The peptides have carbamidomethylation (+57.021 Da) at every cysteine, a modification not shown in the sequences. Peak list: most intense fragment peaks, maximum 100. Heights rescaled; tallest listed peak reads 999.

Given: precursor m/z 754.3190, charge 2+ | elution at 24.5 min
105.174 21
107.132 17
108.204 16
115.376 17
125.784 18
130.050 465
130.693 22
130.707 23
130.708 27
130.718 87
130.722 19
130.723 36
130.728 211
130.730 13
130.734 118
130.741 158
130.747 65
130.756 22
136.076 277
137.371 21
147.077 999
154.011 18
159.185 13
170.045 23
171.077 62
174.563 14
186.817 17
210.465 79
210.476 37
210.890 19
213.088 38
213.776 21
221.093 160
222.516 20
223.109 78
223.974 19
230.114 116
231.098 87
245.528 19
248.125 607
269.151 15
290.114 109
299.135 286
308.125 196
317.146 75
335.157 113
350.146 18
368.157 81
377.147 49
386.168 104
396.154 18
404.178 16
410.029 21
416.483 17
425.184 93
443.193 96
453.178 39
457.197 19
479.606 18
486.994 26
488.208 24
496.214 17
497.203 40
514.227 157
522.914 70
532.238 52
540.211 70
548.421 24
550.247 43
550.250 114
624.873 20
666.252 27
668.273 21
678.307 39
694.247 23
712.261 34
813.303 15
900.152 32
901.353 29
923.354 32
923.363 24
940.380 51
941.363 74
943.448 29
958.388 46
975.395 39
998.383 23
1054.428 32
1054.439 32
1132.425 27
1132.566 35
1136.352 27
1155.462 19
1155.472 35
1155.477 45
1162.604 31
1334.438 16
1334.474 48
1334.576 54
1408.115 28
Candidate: YGSYSGNTQGGTSTQ - secure
Chemical formula: C61H90N18O27
Monoisotopic mass: 1506.6223 Da
Share of listed intensity explained: 53%
Backbone bonds with an ion: 7 of 14
Protein match: Heterogeneous nuclear ribonucleoprotein U-like protein 1 (HNRNPUL1, Q9BUJ2)
Organism: Homo sapiens
Measured neutral mass: 1506.623 Da
Order not fixed by the main ion series: Y1-G2, Y4-T8, G10-T12
Annotation:
* 147.077 = y1
* 248.125 = y2
* 335.157 = y3
* 550.247 = y6
* 678.307 = y7
* 221.093 = b2
* 308.125 = b3
* 958.388 = b9
* 130.050 = y1-NH3
* 230.114 = y2-H2O
* 231.098 = y2-NH3
* 317.146 = y3-H2O
* 532.238 = y6-H2O
* 290.114 = b3-H2O
* 453.178 = b4-H2O
* 540.211 = b5-H2O
* 712.261 = b7-NH3
* 813.303 = b8-NH3
* 940.380 = b9-H2O
* 941.363 = b9-NH3
* 998.383 = b10-NH3
* 1054.428 = b11-H2O
* 1155.472 = b12-H2O
* 136.076 = imm(Y)

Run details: The sample was taken from Homo sapiens. Sample conditions: strain: Fibro-iPSC; material: cells; treatment: untreated; extract: MHC class I immunoprecipitation (W6/32). No digest: the peptides were measured without adding a protease. Acquisition was done on Q Exactive HF.